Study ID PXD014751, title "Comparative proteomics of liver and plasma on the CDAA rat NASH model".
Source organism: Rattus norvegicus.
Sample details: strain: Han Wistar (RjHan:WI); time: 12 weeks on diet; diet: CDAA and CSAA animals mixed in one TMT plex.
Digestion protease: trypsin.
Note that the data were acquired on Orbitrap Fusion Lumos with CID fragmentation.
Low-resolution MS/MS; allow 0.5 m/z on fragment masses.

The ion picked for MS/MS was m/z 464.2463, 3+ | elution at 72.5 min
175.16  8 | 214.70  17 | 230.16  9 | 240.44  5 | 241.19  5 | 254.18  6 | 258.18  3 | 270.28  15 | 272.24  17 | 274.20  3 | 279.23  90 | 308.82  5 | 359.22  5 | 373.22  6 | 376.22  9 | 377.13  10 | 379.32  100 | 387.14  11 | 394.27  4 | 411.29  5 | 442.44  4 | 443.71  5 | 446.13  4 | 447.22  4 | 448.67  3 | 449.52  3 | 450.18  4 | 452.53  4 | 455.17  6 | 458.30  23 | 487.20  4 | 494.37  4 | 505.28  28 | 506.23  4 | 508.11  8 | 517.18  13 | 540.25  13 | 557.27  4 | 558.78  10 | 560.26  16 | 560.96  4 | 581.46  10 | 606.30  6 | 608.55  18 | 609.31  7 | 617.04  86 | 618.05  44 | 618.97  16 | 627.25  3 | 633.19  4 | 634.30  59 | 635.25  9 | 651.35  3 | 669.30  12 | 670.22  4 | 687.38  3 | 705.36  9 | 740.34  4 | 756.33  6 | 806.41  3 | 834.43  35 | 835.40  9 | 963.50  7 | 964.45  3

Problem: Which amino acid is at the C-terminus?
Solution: That is arginine (R).

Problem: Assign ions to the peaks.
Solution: y1 +R at 175.16; y2 +P at 272.24; y3(2+) +R at 214.70; y4 +E at 557.27; y4(2+) at 279.23; y6(2+) +AE at 379.32; y7(2+) +E at 443.71; b1 +(+229.16)-F at 377.13; b2 +Q at 505.28; b3 +E at 634.30; b4 +A at 705.36; b5 +E at 834.43; b6 +E at 963.50; b7(2+) +R at 560.26; y2-H2O at 254.18; y4-NH3 at 540.25; y4-H2O(2+) at 270.28; y5-NH3 at 669.30; y6-NH3 at 740.34; b4-H2O at 687.38; a3 at 606.30; precursor-H2O(3+) at 458.30; b2 isotope at 506.23; b3 isotope at 635.25; y5-NH3 isotope at 670.22; b5 isotope at 835.40; b6 isotope at 964.45

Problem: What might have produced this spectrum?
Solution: (+229.16)-FQEAEERPR 0.99

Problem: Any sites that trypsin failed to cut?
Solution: Zero.

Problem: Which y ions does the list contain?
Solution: y1, y2, y3, y4, y6 and y7.

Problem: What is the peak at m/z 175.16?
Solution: The peak at m/z 175.16 is the ion y1, which here means the last residue (R), charge 1+.

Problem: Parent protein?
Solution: Heat shock protein 105 kDa (Hsph1, Q66HA8), residues 707 to 715.